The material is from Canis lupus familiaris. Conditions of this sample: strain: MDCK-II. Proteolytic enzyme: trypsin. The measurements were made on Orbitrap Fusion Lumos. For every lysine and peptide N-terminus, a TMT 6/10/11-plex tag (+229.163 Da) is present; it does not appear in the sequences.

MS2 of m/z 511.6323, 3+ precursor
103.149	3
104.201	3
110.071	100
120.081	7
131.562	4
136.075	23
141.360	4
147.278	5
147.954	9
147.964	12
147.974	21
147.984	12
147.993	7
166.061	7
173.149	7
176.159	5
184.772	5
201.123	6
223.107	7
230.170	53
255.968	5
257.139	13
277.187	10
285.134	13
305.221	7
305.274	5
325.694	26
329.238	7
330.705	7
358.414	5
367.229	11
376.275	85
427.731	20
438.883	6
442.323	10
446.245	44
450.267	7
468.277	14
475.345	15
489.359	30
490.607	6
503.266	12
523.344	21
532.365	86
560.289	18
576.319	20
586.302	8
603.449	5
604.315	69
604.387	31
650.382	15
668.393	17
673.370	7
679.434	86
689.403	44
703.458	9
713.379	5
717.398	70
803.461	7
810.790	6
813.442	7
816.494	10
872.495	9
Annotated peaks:
ion	m/z
y1 +K	376.275
y2 +V	475.345
y3 +G	532.365
y4 +F	679.434
y5 +H	816.494
b2 +TN[Deamidated]	446.245
b3 +G	503.266
b4 +T	604.315
b5 +I	717.398
b6^2 +H	427.731
b4-H2O	586.302
a4	576.319
a5	689.403
internal HF-CO	257.139
internal HF	285.134
Imm-H	110.071
Imm-F	120.081
intact tag	230.170
Candidate: TN[Deamidated]GTIHFGVK (98%)
Modified residues: deamidation on N2
Theoretical neutral mass: 1531.8764 Da
Mass error: -0.9 ppm
Share of listed intensity explained: 62%
Backbone bonds with an ion: 8 of 9
Neutral mass: 1531.875 Da